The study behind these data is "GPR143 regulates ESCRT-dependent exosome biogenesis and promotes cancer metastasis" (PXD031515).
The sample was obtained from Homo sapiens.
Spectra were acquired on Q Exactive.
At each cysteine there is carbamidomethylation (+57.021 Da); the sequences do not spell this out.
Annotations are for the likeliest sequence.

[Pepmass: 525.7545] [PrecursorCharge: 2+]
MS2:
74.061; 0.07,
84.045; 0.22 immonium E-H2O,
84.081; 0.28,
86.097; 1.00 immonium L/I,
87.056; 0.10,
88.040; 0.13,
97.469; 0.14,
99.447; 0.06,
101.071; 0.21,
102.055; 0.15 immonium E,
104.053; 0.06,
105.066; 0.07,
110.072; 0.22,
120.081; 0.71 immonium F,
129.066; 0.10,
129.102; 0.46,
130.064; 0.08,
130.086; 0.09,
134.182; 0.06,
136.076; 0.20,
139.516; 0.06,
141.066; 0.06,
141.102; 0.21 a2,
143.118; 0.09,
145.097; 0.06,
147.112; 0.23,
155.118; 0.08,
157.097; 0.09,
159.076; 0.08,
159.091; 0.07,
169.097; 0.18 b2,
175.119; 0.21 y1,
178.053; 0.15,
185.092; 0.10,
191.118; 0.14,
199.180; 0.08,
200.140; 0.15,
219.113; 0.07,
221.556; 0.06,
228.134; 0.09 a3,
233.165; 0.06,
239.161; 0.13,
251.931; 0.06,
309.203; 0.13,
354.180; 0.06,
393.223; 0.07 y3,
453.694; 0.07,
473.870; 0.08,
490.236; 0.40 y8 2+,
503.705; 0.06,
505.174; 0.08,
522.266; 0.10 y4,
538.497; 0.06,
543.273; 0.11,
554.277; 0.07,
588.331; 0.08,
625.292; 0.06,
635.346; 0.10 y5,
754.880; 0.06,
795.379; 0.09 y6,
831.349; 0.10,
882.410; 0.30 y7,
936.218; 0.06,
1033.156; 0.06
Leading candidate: APSCLEAFR (prob. 0.99)
Theoretical neutral mass: 1049.4964 Da | Precursor error: -1.9 ppm | Explained intensity: 42% | Protein match: AP-5 complex subunit zeta-1 (AP5Z1, O43299) | Location: 502-510 | Species: Homo sapiens | Measured neutral mass: 1049.494 Da | Order taken from the database: A7-F8